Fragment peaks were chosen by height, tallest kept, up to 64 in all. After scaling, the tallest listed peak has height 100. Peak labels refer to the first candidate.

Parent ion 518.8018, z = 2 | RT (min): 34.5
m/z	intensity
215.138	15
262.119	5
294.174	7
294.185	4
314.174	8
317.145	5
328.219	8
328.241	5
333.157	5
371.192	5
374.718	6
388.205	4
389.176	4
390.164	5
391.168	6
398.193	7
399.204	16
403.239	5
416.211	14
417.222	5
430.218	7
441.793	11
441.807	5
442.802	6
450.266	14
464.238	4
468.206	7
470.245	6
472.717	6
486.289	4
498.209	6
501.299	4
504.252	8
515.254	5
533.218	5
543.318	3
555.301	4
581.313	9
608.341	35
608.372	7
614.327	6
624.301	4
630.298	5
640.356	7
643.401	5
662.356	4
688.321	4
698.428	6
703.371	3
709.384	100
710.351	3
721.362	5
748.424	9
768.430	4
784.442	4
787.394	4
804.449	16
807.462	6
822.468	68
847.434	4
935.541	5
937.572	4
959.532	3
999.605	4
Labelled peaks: 709.384 y(7), 822.468 y(8), 608.341 y(6), 804.449 y(8)-H2O, 215.138 b(2), 450.266 y(4), 328.219 b(3), 317.145 TGTG internal, 935.541 y(9), 294.185 y(2), 486.289 b(5)
Matches:
#1 TLITGTGVFK [0.99]
Mods: none
Formula: C48H81N11O14
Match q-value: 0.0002
Protein's organism: Caulobacter vibrioides
Precursor neutral mass: 1035.589 Da

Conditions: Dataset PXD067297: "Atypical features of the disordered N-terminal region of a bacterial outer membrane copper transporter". Source organism: Caulobacter vibrioides NA1000. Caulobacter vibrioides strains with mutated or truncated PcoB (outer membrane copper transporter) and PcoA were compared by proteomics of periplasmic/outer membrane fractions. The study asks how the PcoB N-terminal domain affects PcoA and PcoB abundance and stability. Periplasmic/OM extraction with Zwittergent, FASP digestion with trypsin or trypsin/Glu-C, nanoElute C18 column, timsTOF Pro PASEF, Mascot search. The sample: strain: NA1000; medium: PYE. Proteolytic enzyme: trypsin. Measurements were performed with timsTOF Pro as the instrument.